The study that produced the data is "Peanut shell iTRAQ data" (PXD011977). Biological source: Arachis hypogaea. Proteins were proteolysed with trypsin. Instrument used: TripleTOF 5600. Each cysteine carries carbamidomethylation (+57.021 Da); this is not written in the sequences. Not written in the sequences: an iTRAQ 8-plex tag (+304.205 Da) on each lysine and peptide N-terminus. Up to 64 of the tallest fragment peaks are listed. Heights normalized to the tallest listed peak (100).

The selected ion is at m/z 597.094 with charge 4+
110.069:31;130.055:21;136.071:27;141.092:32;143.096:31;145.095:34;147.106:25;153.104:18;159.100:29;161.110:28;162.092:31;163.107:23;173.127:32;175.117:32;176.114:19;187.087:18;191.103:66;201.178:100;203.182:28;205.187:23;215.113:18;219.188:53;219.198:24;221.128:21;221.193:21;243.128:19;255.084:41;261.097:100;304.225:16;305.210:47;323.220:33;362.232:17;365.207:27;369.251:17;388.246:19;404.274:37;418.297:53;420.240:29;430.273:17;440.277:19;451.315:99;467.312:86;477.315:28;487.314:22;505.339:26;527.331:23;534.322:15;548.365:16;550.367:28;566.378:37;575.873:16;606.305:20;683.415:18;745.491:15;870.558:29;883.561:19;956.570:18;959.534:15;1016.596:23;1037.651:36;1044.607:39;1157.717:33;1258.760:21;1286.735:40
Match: LSLSNSNSQISVFRPK
Estimated probability: 0.90
Mods: only the fixed ones
Calculated mass: 2384.3637 Da
Cleavages seen: 6 of 15
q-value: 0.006
Source protein: Expp1 protein (Ahy_A02g005734, A0A445E7Q2)
Position in protein: 81-96
Protein's organism: Arachis hypogaea
Residues the ladder does not order: S2-N7, S8-Q9, S11-R14
Peak labels:
y1 451.32
b1 418.30
y6 1037.65
b2-H2O 487.31
y9++ 683.42
y2 548.37
y7++ 575.87
b15-NH3++ 959.53